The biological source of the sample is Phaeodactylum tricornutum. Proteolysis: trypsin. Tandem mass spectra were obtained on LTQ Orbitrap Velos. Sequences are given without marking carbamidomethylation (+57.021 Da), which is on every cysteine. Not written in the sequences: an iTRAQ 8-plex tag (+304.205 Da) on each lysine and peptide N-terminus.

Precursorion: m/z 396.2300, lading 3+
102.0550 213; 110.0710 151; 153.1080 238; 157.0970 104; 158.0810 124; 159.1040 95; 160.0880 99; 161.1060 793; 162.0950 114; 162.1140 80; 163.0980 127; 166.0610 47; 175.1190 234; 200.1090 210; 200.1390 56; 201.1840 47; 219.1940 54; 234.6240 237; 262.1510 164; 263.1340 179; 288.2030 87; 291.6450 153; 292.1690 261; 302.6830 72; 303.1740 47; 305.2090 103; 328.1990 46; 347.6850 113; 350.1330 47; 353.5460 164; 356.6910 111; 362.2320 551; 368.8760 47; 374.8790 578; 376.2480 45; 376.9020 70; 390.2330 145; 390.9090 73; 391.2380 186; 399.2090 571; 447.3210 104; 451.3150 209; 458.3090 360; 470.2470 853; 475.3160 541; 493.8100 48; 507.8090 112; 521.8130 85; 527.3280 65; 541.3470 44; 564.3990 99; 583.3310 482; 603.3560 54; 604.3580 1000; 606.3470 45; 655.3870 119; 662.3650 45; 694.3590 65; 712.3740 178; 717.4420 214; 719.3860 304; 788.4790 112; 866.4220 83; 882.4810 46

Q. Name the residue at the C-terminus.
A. It is arginine (R).

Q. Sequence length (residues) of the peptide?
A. 8 residues in total.

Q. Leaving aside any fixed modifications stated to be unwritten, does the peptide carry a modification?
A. No modification to report.

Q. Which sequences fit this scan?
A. GLELAHSR (0.99)

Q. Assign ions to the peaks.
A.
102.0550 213 [imm. E]; 110.0710 151 [imm. H]; 153.1080 238 [unassigned]; 157.0970 104 [unassigned]; 158.0810 124 [unassigned]; 159.1040 95 [unassigned]; 160.0880 99 [unassigned]; 161.1060 793 [unassigned]; 162.0950 114 [unassigned]; 162.1140 80 [unassigned]; 163.0980 127 [unassigned]; 166.0610 47 [unassigned]; 175.1190 234 [y1]; 200.1090 210 [y3++]; 200.1390 56 [unassigned]; 201.1840 47 [unassigned]; 219.1940 54 [unassigned]; 234.6240 237 [unassigned]; 262.1510 164 [y2]; 263.1340 179 [unassigned]; 288.2030 87 [unassigned]; 291.6450 153 [unassigned]; 292.1690 261 [y5++]; 302.6830 72 [unassigned]; 303.1740 47 [unassigned]; 305.2090 103 [unassigned]; 328.1990 46 [unassigned]; 347.6850 113 [y6-H2O++]; 350.1330 47 [unassigned]; 353.5460 164 [unassigned]; 356.6910 111 [y6++]; 362.2320 551 [b1]; 368.8760 47 [unassigned]; 374.8790 578 [unassigned]; 376.2480 45 [unassigned]; 376.9020 70 [unassigned]; 390.2330 145 [p-H2O+++]; 390.9090 73 [unassigned]; 391.2380 186 [unassigned]; 399.2090 571 [y3]; 447.3210 104 [a2]; 451.3150 209 [unassigned]; 458.3090 360 [unassigned]; 470.2470 853 [y4]; 475.3160 541 [b2]; 493.8100 48 [unassigned]; 507.8090 112 [unassigned]; 521.8130 85 [unassigned]; 527.3280 65 [unassigned]; 541.3470 44 [unassigned]; 564.3990 99 [unassigned]; 583.3310 482 [y5]; 603.3560 54 [unassigned]; 604.3580 1000 [b3]; 606.3470 45 [unassigned]; 655.3870 119 [unassigned]; 662.3650 45 [unassigned]; 694.3590 65 [y6-H2O]; 712.3740 178 [y6]; 717.4420 214 [b4]; 719.3860 304 [unassigned]; 788.4790 112 [b5]; 866.4220 83 [unassigned]; 882.4810 46 [unassigned]

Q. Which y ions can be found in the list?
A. y1, y2, y3, y4, y5 and y6.

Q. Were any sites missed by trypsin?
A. No site was missed.

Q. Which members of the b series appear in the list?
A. b1, b2, b3, b4 and b5.